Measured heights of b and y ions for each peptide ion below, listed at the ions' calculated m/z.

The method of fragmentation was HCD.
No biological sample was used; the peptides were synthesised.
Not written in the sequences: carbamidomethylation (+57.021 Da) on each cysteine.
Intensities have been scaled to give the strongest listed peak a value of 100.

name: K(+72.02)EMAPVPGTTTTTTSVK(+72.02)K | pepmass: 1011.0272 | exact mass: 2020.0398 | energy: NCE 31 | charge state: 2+
# M/Z|Abundance|ion
147.113|7|y1
330.166|57|b2
347.229|12|y2
461.206|96|b3
532.244|59|b4
533.329|6|y4
629.296|5|b5
634.377|4|y5
647.348|13|y12++
694.342|1|b13++
728.365|25|b6
735.425|2|y6
780.928|2|y15++
836.472|3|y7
882.439|2|b8
937.520|3|y8
1038.568|6|y9
1139.615|1|y10
1185.582|1|b11
1196.637|1|y11
1293.690|100|y12
1392.758|1|y13
1489.811|50|y14
1560.848|7|y15
1674.825|1|b16
1691.888|9|y16
//

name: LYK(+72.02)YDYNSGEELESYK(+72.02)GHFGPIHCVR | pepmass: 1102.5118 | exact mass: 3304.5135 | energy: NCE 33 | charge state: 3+
# M/Z|Abundance|ion
175.119|69|y1
277.155|13|b2
477.271|100|b3
838.435|18|y7
1179.584|30|y10
//

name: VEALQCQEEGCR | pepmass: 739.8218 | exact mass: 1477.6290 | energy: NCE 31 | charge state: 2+
# M/Z|Abundance|ion
175.119|76|y1
229.118|79|b2
300.155|100|b3
335.150|5|y2
392.171|40|y3
469.676|2|y7++
521.214|31|y4
590.248|11|y9++
650.256|14|y5
701.329|2|b6
778.315|15|y6
938.345|51|y7
958.430|1|b8
1066.404|56|y8
1179.488|17|y9
1250.525|24|y10
1304.525|1|b11
1379.568|1|y11
//

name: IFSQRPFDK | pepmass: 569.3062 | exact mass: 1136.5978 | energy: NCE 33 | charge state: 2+
# M/Z|Abundance|ion
147.113|15|y1
261.160|12|b2
262.140|9|y2
348.192|2|b3
395.714|1|y6++
409.208|1|y3
439.230|12|y7++
506.261|8|y4
512.764|37|y8++
632.352|6|b5
662.362|5|y5
790.421|9|y6
876.473|2|b7
877.453|100|y7
991.500|19|b8
1024.521|50|y8
//

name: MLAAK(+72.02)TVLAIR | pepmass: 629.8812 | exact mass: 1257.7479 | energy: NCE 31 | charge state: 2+
# M/Z|Abundance|ion
175.119|69|y1
245.132|85|b2
288.203|7|y2
316.169|59|b3
344.689|1|b6++
359.240|29|y3
387.206|11|b4
436.782|17|y7++
472.324|39|y4
507.819|7|y9++
571.393|36|y5
587.322|7|b5
672.440|100|y6
688.370|23|b6
872.556|58|y7
943.594|78|y8
971.559|11|b9
1014.631|94|y9
1084.643|2|b10
1127.715|6|y10
//

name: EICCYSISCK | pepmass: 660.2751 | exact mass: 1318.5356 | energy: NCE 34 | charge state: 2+
# M/Z|Abundance|ion
147.113|30|y1
243.134|11|b2
307.143|40|y2
394.175|100|y3
403.165|7|b3
507.260|25|y4
539.212|10|y8++
594.292|71|y5
757.355|60|y6
917.386|54|y7
1077.416|54|y8
//

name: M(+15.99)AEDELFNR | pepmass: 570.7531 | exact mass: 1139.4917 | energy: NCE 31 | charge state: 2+
# M/Z|Abundance|ion
175.119|68|y1
219.080|72|b2
289.162|31|y2
348.122|25|b3
436.230|64|y3
463.149|14|b4
549.314|50|y4
592.192|5|b5
678.357|39|y5
793.384|100|y6
922.427|76|y7
993.464|28|y8
//

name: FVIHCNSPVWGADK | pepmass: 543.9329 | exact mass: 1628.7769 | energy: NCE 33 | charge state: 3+
# M/Z|Abundance|ion
147.113|13|y1
247.144|20|b2
262.140|24|y2
288.642|2|y5++
333.177|13|y3
338.177|1|y6++
386.184|2|b6++
386.703|12|y7++
390.198|59|y4
429.700|9|b7++
478.226|4|b8++
497.287|9|b4
576.278|100|y5
635.785|20|y11++
657.318|8|b5
675.346|28|y6
692.327|5|y12++
741.862|2|y13++
771.361|15|b6
772.399|44|y7
858.393|31|b7
955.445|2|b8
973.474|5|y9
1054.514|7|b9
1133.504|13|y10
1270.563|1|y11
//

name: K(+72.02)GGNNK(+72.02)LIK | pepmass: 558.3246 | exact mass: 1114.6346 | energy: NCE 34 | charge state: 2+
# M/Z|Abundance|ion
147.113|68|y1
258.145|36|b2
260.197|27|y2
315.166|16|b3
372.188|16|b6++
373.281|15|y3
401.245|6|y6++
429.209|10|b4
429.756|2|y7++
485.272|2|b8++
543.252|13|b5
573.397|6|y4
687.440|12|y5
743.368|11|b6
801.483|8|y6
856.452|6|b7
858.504|43|y7
915.526|100|y8
969.536|2|b8
//

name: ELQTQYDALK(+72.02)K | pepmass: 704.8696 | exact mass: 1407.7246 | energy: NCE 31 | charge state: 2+
# M/Z|Abundance|ion
147.113|75|y1
243.134|37|b2
323.692|1|y5++
347.229|98|y2
371.193|21|b3
405.224|3|y6++
460.313|35|y3
472.240|8|b4
519.777|3|y8++
531.350|44|y4
583.806|2|y9++
600.299|3|b5
640.348|1|y10++
646.377|72|y5
763.362|2|b6
809.440|100|y6
937.499|33|y7
1038.547|85|y8
1062.510|1|b9
1166.605|12|y9
//

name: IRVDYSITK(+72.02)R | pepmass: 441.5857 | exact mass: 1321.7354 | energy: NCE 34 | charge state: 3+
# M/Z|Abundance|ion
175.119|54|y1
270.192|3|b2
375.235|19|y2
476.283|100|y3
484.288|58|b4
589.367|26|y4
605.333|8|y9++
647.351|19|b5
676.399|11|y5
734.383|26|b6
839.462|3|y6
//

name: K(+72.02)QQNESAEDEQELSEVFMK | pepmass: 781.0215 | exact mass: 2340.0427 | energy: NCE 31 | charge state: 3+
# M/Z|Abundance|ion
147.113|100|y1
213.114|3|y3++
278.153|49|y2
286.145|13|b4++
327.170|4|y5++
329.182|66|b2
350.667|10|b5++
370.686|1|y6++
394.183|12|b6++
425.222|91|y3
427.228|12|y7++
429.701|2|b7++
457.241|49|b3
494.223|1|b8++
524.290|43|y4
551.736|14|b9++
555.779|1|y9++
571.283|25|b4
653.333|69|y5
700.326|54|b5
740.365|93|y6
744.808|17|b12++
787.358|27|b6
844.866|1|b14++
853.449|75|y7
858.395|54|b7
909.387|2|b15++
958.921|2|b16++
982.491|62|y8
987.438|14|b8
1032.456|3|b17++
1102.465|6|b9
1110.550|18|y9
1231.507|10|b10
1239.593|5|y10
1354.620|6|y11
1488.609|2|b12
1641.731|1|y14
//